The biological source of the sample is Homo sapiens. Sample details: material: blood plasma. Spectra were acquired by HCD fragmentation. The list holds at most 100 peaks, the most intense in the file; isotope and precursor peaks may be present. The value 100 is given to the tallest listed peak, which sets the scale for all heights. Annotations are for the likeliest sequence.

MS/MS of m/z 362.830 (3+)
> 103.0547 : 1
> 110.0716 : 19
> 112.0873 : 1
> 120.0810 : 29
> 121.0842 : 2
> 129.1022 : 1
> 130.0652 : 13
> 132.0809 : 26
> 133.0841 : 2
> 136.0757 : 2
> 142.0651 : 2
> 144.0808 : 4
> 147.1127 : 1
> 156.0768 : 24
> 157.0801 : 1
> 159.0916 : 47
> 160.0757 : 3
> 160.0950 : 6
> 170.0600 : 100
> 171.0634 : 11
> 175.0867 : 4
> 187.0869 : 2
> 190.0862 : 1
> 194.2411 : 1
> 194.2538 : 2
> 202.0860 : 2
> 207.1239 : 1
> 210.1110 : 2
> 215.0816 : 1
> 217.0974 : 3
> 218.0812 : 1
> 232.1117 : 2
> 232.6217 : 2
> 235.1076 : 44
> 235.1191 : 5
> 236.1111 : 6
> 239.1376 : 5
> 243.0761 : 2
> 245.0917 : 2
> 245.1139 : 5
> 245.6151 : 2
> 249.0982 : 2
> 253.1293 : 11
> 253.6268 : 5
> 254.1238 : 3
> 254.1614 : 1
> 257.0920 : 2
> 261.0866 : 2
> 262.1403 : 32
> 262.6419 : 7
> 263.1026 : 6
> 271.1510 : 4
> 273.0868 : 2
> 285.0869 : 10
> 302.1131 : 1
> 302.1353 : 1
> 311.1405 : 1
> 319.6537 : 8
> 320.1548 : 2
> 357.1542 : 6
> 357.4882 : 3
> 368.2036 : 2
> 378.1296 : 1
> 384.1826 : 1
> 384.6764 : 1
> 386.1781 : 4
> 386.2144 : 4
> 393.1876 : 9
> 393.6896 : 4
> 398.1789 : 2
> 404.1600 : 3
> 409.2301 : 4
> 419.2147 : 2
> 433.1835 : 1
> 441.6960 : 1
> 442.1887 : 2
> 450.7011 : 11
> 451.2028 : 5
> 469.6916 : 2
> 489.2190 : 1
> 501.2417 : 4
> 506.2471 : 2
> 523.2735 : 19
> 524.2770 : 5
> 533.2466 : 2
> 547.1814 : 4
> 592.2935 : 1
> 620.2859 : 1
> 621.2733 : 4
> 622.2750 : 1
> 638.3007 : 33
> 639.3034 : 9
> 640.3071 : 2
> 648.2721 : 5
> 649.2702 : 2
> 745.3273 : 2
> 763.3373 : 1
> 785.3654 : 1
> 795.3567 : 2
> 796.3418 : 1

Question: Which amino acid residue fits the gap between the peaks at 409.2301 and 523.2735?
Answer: The residue matching the gap of 114.0434 is asparagine (N), residue mass 114.0429.

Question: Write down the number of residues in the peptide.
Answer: Residues: 8.

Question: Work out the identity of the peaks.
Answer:
* 110.0716 = imm(H)
* 112.0873 = imm(R-17)
* 120.0810 = imm(F)
* 121.0842 = imm(F) isotope
* 156.0768 = y1
* 157.0801 = y1 isotope
* 159.0916 = imm(W)
* 160.0950 = imm(W) isotope
* 235.1076 = internal DF-28
* 235.1191 = y2-18
* 236.1111 = internal DF-28 isotope
* 253.1293 = y2
* 253.6268 = y4-17(2+)
* 254.1614 = internal RP
* 262.1403 = y4(2+)
* 262.6419 = y4(2+) isotope
* 263.1026 = internal DF
* 271.1510 = internal NR
* 302.1131 = b2
* 311.1405 = y5-17(2+)
* 319.6537 = y5(2+)
* 320.1548 = y5(2+) isotope
* 357.1542 = parent-17(3+)
* 357.4882 = parent-17(3+) isotope
* 368.2036 = internal NRP
* 378.1296 = internal DFD
* 384.1826 = y6-18(2+)
* 384.6764 = y6-17(2+)
* 386.1781 = internal DNR
* 393.1876 = y6(2+)
* 393.6896 = y6(2+) isotope
* 409.2301 = y3
* 441.6960 = y7-18(2+)
* 442.1887 = y7-17(2+)
* 450.7011 = y7(2+)
* 451.2028 = y7(2+) isotope
* 506.2471 = y4-17
* 523.2735 = y4
* 524.2770 = y4 isotope
* 533.2466 = internal FDNR
* 620.2859 = y5-18
* 621.2733 = y5-17
* 622.2750 = y5-17 isotope
* 638.3007 = y5
* 639.3034 = y5 isotope
* 640.3071 = y5 2nd isotope
* 785.3654 = y6

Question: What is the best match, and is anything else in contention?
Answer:
1. WDFDNRPH (confident, 99%)

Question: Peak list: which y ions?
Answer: y1, y2, y3, y4, y5, y6 and y7.